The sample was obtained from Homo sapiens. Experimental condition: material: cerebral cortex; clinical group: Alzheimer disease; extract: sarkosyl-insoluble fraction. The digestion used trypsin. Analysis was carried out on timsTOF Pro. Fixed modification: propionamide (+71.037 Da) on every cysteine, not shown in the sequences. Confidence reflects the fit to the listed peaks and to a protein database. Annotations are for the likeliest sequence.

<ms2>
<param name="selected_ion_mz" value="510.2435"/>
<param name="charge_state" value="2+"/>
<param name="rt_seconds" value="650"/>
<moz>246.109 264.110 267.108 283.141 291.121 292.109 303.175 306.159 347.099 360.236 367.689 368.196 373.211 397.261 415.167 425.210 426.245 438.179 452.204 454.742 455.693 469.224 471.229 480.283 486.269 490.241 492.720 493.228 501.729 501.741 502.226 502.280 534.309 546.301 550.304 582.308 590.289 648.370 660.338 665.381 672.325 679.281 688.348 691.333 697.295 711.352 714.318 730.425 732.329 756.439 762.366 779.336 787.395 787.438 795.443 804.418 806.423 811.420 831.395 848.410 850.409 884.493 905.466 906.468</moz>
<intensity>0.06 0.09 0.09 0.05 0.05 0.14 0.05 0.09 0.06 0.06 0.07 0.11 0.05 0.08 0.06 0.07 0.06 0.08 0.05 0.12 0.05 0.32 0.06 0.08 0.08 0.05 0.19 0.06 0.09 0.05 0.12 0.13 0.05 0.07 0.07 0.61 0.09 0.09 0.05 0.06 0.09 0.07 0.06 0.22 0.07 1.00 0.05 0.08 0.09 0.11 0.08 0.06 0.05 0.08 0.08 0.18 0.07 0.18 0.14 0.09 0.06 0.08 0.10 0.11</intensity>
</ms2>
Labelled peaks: 306.159: y2 +MR; 469.224: y3 +Y; 582.308: y4 +L; 711.352: y5 +E; 848.410: y6 +H; 714.318: b6; 283.141: y4-NH3++; 291.121: b3-H2O; 697.295: b6-NH3; 501.729: precursor-NH3++; 267.108: int. HE
Candidates:
1) GNHELYMR (confident)
Mods: none
Explained intensity: 36%
Backbone bonds with an ion: 5 of 7
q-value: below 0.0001
Termini: one end was not made by the enzyme
Stretches of unproven order: G1-N2, M7-R8